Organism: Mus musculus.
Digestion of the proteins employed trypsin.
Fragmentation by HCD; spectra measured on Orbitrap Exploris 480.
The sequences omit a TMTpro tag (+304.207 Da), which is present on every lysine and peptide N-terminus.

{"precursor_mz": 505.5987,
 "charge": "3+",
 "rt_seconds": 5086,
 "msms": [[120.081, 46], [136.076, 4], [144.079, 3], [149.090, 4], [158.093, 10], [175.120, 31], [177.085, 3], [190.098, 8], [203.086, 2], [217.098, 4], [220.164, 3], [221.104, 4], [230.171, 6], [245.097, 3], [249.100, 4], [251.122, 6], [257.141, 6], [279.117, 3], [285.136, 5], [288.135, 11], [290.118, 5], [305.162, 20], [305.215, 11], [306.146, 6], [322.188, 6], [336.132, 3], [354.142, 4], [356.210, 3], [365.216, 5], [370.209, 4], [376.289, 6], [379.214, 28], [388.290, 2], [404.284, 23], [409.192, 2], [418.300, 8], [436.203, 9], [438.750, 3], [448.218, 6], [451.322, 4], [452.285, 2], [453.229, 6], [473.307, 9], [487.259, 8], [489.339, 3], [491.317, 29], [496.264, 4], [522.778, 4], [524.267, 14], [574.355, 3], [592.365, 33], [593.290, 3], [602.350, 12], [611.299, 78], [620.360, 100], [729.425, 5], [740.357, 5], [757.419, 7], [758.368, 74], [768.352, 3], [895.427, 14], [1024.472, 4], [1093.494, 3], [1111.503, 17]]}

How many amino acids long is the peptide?
Residues: 10.

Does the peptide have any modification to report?
None.

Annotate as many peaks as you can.
- 175.12: y1
- 322.19: y2
- 453.23: y3
- 524.27: y4
- 611.30: y5
- 758.37: y6
- 895.43: y7
- 448.22: y7++
- 1024.47: y8
- 1111.50: y9
- 404.28: b1
- 491.32: b2
- 620.36: b3
- 757.42: b4
- 379.21: b4++
- 496.26: b6++
- 158.09: y1-NH3
- 305.16: y2-NH3
- 436.20: y3-NH3
- 593.29: y5-H2O
- 740.36: y6-H2O
- 1093.49: y9-H2O
- 473.31: b2-H2O
- 602.35: b3-H2O
- 370.21: b4-H2O++
- 487.26: b6-H2O++
- 522.78: b7-H2O++
- 376.29: a1
- 592.37: a3
- 729.43: a4
- 203.09: int AM
- 251.12: int MF-CO
- 257.14: int HF-CO
- 279.12: int MF
- 285.14: int HF
- 288.14: int FSA-H2O
- 290.12: int SAM
- 306.15: int FSA
- 336.13: int SEH-H2O
- 354.14: int SEH
- 120.08: imm. F
- 305.22: tag ion

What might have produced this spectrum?
#1 VSEHFSAMFR: 99%

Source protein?
Tubulin beta-1 chain (Tubb1, A2AQ07), residues 381 to 390.

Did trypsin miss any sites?
Zero missed sites.

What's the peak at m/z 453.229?
The ion observed at m/z 453.229 is y3. It represents the last 3 residues (MFR), charge 1+.